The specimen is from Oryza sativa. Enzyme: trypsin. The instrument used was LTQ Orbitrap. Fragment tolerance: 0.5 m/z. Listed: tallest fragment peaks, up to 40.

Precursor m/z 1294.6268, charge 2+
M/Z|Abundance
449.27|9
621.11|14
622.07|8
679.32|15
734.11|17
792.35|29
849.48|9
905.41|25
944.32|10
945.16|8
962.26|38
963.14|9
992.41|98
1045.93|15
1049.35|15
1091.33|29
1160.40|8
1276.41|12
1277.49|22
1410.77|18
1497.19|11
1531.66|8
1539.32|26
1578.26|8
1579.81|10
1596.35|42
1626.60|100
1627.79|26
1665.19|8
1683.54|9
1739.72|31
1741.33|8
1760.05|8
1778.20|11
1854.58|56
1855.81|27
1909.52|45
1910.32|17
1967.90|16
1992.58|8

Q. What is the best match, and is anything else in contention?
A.
1) TDYQLIDISEDGFVSLLTESGGTK [0.99]

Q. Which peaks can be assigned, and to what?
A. {"y5": 449.27, "b5": 621.11, "y7": 679.32, "b6": 734.11, "y8": 792.35, "b7": 849.48, "y9": 905.41, "b8-H2O": 944.32, "b8": 962.26, "b8 isotope": 963.14, "y10": 992.41, "b9": 1049.35, "y11": 1091.33, "b10-H2O": 1160.40, "b11-NH3": 1276.41, "y13-H2O": 1277.49, "y14": 1410.77, "y15": 1539.32, "b14": 1596.35, "y16": 1626.60, "y16 isotope": 1627.79, "b15": 1683.54, "y17": 1739.72, "y18": 1854.58, "b17": 1909.52, "b17 isotope": 1910.32, "y19": 1967.90}